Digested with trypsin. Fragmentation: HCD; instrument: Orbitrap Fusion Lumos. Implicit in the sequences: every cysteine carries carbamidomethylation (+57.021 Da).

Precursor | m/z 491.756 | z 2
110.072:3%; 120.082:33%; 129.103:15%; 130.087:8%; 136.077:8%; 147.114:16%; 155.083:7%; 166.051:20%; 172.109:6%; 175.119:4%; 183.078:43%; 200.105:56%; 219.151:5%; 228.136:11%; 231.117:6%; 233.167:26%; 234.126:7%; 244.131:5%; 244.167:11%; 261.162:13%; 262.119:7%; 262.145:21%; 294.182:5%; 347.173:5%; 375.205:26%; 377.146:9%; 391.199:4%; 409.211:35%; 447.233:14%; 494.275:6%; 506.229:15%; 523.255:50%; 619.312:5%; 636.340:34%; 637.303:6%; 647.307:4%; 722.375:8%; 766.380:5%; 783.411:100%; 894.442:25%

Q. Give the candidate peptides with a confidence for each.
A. AQFLNFDK
How sure: 99%

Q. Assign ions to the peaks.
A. y1+ (147.114) | y2+ (262.145) | y3+ (409.211) | y4+ (523.255) | y5+ (636.340) | y6+ (783.411) | b2+ (200.105) | b3+ (347.173) | y1-H2O+ (129.103) | y1-NH3+ (130.087) | y2-H2O+ (244.131) | y3-H2O+ (391.199) | y4-NH3+ (506.229) | y5-NH3+ (619.312) | y6-NH3+ (766.380) | y7-NH3+ (894.442) | y7-H2O++ (447.233) | b2-NH3+ (183.078) | a2+ (172.109) | internal LN (228.136) | internal FL-CO (233.167) | internal NF-CO (234.126) | internal FL (261.162) | internal NF (262.119) | internal FLN (375.205) | internal NFD (377.146) | imm F (120.082)

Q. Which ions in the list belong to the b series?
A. b2 and b3.